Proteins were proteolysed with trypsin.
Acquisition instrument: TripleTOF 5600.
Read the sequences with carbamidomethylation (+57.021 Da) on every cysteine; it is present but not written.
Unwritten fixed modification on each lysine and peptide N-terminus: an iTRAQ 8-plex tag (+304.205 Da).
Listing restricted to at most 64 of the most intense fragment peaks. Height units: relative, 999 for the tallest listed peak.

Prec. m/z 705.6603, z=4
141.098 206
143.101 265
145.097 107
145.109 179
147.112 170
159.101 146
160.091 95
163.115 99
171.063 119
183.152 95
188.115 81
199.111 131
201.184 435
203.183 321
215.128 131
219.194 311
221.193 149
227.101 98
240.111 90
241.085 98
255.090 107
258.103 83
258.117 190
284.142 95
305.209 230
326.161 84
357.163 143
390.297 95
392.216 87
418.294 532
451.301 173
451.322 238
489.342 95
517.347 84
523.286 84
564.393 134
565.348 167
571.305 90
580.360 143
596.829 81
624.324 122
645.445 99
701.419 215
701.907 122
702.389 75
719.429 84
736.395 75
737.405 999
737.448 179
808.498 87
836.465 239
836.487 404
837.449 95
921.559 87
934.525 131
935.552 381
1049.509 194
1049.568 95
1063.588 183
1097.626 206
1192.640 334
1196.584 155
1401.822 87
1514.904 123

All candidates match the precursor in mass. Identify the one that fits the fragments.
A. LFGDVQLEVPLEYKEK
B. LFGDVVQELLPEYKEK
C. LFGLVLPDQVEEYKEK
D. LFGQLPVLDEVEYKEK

Candidate B: LFGDVVQELLPEYKEK. The number of matched b and y ions is 6 for A, 10 for B, 3 for C and 3 for D.

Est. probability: 99%
Interpreted peaks:
390.297: a1
418.294: b1
451.322: y1
580.360: y2
701.419: y6++
737.405: b4
836.487: b5
934.525: y10-NH3++
935.552: b6
1192.640: b8
1401.822: y6
1514.904: y7